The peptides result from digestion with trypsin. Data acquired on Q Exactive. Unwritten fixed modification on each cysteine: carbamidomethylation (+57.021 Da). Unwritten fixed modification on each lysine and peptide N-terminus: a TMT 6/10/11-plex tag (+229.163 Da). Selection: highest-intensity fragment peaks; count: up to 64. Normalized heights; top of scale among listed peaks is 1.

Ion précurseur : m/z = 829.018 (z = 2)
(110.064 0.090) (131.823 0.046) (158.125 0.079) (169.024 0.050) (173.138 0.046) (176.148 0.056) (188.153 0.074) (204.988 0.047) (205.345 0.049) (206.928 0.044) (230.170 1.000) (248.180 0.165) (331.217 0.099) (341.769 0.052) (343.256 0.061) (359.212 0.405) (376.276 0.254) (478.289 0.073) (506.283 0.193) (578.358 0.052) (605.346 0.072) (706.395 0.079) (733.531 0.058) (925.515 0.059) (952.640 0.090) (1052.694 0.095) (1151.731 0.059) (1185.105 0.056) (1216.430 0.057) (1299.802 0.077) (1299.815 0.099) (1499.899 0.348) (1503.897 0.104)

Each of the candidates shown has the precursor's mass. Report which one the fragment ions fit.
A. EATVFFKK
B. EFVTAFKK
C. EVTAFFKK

EFVTAFKK, labeled B. b and y ion matches: 3 for A, 7 for B and 3 for C.

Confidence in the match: 0.99
Peak annotations: y1 376.276; y2 733.531; y5 1052.694; b1 359.212; b2 506.283; b3 605.346; b4 706.395; a1 331.217; a2 478.289; whole tag 230.170